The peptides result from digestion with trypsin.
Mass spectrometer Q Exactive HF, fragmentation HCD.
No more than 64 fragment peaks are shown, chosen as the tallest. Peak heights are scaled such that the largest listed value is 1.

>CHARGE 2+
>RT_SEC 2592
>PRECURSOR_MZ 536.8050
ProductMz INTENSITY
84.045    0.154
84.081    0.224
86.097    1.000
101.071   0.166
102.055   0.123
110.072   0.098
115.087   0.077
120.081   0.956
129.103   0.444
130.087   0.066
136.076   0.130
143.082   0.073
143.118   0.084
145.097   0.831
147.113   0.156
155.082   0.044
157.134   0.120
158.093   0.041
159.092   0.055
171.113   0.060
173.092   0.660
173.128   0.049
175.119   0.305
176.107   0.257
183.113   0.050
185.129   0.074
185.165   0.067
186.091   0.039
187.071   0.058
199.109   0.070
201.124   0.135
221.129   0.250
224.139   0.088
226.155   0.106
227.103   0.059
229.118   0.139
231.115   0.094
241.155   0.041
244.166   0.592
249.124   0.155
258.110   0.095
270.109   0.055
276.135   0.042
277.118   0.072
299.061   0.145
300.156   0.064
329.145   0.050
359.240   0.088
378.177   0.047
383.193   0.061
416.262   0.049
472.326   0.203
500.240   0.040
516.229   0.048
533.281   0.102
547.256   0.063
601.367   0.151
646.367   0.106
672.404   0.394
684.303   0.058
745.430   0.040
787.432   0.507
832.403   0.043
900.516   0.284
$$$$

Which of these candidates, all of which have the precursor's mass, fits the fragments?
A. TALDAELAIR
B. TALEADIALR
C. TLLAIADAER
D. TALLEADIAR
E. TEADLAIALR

A: TALDAELAIR. Compare the matched b and y ions: 8 for A, 6 for B, 1 for C, 5 for D and 3 for E.

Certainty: very strong
Interpreted peaks:
84.05,immonium E-H2O
86.10,immonium L/I
102.06,immonium E
145.10,a2
155.08,b2-H2O
157.13,int(AL-CO)
158.09,y1-NH3
173.09,b2
175.12,y1
185.13,int(AL)
187.07,int(DA)
201.12,int(LD-CO)
229.12,int(LD)
300.16,int(ALD)
359.24,y3
383.19,b4-H2O
472.33,y4
601.37,y5
672.40,y6
787.43,y7
900.52,y8